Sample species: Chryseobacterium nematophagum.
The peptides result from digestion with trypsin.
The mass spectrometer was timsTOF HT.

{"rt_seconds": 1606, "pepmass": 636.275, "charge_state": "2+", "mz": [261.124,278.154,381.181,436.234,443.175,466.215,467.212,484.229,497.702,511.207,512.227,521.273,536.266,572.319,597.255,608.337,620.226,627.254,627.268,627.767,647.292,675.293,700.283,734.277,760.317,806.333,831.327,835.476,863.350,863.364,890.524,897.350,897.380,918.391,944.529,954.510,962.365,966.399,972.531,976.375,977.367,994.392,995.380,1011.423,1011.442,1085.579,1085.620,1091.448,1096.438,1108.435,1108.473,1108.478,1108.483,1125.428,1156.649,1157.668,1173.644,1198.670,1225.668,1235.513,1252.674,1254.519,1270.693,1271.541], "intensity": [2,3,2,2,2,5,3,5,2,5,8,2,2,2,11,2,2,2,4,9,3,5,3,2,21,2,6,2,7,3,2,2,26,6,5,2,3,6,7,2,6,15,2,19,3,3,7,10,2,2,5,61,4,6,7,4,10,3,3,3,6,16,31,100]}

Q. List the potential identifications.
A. YPNHYMGMMK
Match confidence: 0.99

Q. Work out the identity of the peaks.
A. {"b(2)": 261.124, "y(2)": 278.154, "y(4)": 466.215, "a(4)": 484.229, "b(8) 2+": 497.702, "b(4)": 512.227, "y(5)": 597.255, "prec-H2O 2+": 627.268, "prec-NH3 2+": 627.767, "a(5)": 647.292, "b(5)": 675.293, "y(6)": 760.317, "b(6)": 806.333, "b(7)": 863.350, "y(7)": 897.380, "a(8)": 966.399, "b(8)-H2O": 976.375, "b(8)-NH3": 977.367, "b(8)": 994.392, "y(8)": 1011.423, "y(9)-NH3": 1091.448, "y(9)": 1108.473, "b(9)": 1125.428, "prec": 1271.541}

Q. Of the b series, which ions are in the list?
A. b2, b4, b5, b6, b7, b8 and b9.